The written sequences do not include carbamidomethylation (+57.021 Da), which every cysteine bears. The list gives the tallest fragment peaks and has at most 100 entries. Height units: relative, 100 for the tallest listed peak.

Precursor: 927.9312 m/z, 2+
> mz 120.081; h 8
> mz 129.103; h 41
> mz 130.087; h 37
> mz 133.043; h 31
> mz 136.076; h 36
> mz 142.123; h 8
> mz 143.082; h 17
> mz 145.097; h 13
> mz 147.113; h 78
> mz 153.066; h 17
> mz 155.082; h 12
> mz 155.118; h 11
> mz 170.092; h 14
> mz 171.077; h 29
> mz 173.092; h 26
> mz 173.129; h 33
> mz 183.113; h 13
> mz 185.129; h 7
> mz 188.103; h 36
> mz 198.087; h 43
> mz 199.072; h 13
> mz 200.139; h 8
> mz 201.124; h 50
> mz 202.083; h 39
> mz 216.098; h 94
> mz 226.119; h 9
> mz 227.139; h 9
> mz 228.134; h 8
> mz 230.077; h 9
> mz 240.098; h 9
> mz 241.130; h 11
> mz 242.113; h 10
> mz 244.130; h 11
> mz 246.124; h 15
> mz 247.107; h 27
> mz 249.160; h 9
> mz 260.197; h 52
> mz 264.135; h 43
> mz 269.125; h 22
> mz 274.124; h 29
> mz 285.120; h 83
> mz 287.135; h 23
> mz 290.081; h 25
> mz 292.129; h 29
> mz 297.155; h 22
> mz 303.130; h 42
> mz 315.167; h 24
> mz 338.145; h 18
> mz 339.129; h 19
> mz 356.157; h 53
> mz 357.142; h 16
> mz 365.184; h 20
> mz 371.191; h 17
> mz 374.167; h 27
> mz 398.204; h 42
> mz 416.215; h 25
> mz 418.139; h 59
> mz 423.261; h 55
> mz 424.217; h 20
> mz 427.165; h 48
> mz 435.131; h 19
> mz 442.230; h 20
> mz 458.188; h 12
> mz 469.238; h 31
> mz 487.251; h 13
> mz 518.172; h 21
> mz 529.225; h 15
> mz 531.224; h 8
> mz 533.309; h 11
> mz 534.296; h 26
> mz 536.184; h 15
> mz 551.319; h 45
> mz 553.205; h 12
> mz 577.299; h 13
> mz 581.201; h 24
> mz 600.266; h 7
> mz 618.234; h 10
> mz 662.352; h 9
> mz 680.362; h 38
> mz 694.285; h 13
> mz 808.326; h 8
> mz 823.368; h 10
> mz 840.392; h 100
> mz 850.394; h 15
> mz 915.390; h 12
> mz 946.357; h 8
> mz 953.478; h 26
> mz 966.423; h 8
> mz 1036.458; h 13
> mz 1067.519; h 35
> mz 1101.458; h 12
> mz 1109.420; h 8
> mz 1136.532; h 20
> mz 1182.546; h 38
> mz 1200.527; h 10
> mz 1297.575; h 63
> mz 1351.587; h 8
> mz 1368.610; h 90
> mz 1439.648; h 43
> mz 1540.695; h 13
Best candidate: LSNTAADDNICEQYLK
Estimated confidence: 99%
Other contenders: -
Mods: only the fixed ones; Calculated mass: 1853.8465 Da; Precursor error: +0.7 ppm; Bonds covered: 14 of 15; Organism: Spodoptera frugiperda; Measured neutral mass: 1853.848 Da; Residues the ladder does not order: L1-S2
Peak annotations: 129.103 -> y_1-H2O, 130.087 -> y_1-NH3, 133.043 -> imm. C(cam), 136.076 -> imm. Y, 143.082 -> internal AA, 145.097 -> internal TA-CO, 147.113 -> y_1, 155.082 -> internal TA-H2O, 173.092 -> internal TA, 173.129 -> a_2, 183.113 -> b_2-H2O, 188.103 -> internal NT-CO, 198.087 -> internal NT-H2O, 200.139 -> internal NI-CO, 201.124 -> b_2, 202.083 -> internal SN, 216.098 -> internal NT, 226.119 -> internal TAA-H2O, 228.134 -> internal NI, 230.077 -> internal DN, 244.130 -> internal TAA, 260.197 -> y_2, 264.135 -> internal QY-CO, 269.125 -> internal NTA-H2O, 274.124 -> internal IC, 285.120 -> internal SNT-H2O, 287.135 -> internal NTA, 290.081 -> internal CE, 292.129 -> internal QY, 297.155 -> b_3-H2O, 303.130 -> internal SNT, 315.167 -> b_3, 374.167 -> internal SNTA, 398.204 -> b_4-H2O, 416.215 -> b_4, 418.139 -> internal CEQ, 423.261 -> y_3, 458.188 -> internal DDNI, 469.238 -> b_5-H2O, 487.251 -> b_5, 531.224 -> internal ICEQ, 533.309 -> y_4-H2O, 534.296 -> y_4-NH3, 551.319 -> y_4, 581.201 -> internal CEQY, 662.352 -> y_5-H2O, 680.362 -> y_5, 823.368 -> y_6-NH3, 840.392 -> y_6, 953.478 -> y_7, 1067.519 -> y_8, 1182.546 -> y_9, 1297.575 -> y_10, 1351.587 -> y_11-NH3, 1368.610 -> y_11, 1439.648 -> y_12, 1540.695 -> y_13

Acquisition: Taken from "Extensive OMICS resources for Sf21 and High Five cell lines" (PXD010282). Organisms in this study: Spodoptera frugiperda and Trichoplusia ni. Sample conditions: strain: Sf21; material: cells; extract: tryptic peptides, high pH reversed-phase prefractionated; method: MaxQuant Andromeda peak list, HCD FTMS. Proteolytic enzyme: trypsin. Multiply charged fragments may be listed at their singly charged m/z, since the data were charge-deconvoluted.